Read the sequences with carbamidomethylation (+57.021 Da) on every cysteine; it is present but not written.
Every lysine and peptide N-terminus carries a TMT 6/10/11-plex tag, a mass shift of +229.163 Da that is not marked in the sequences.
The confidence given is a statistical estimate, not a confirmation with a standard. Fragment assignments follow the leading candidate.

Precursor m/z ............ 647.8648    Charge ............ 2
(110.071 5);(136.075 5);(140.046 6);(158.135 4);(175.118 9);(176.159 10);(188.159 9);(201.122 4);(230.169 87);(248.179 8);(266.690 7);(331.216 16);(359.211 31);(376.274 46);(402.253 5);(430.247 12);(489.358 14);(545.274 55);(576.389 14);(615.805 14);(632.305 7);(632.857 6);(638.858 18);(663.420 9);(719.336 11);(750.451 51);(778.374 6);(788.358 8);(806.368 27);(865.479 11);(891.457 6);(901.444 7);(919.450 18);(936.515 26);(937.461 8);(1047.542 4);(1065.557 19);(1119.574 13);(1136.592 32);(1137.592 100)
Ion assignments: y1 +K at 376.274; y2 +I at 489.358; y3 +S at 576.389; y4 +S at 663.420; y5 +S at 750.451; y6 +D at 865.479; y7 +A at 936.515; b1 +E at 359.211; b2 +A at 430.247; b3 +D at 545.274; b4 +S at 632.305; b5 +S at 719.336; b6 +S at 806.368; b7 +I at 919.450; b6-18 at 788.358; b7-18 at 901.444; a1 at 331.216; a2 at 402.253; a6 at 778.374; a7 at 891.457; prec-18(2+) at 638.858; int(SI) at 201.122; intact tag at 230.169
First choice: EADSSSIK [very strong]
Molecular formula: C49[13C]8H97N11[15N]2O20
Precursor mass error: -2.4 ppm
Organism: Nematostella vectensis
Order not shown by the fragments: none

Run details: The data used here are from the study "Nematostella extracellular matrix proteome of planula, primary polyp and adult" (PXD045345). Organism: Nematostella vectensis. Mesoglea decellularized with N-lauryl-sarcosinate and water washes; proteins solubilized in 1 M DTT at 90 °C, TCA precipitated, SP3 trypsin digestion, TMT10plex labelling pooled as TMT9plex, offline high pH RP fractionation, LC-MS/MS on Q Exactive. The digestion used trypsin. The data come from Q Exactive.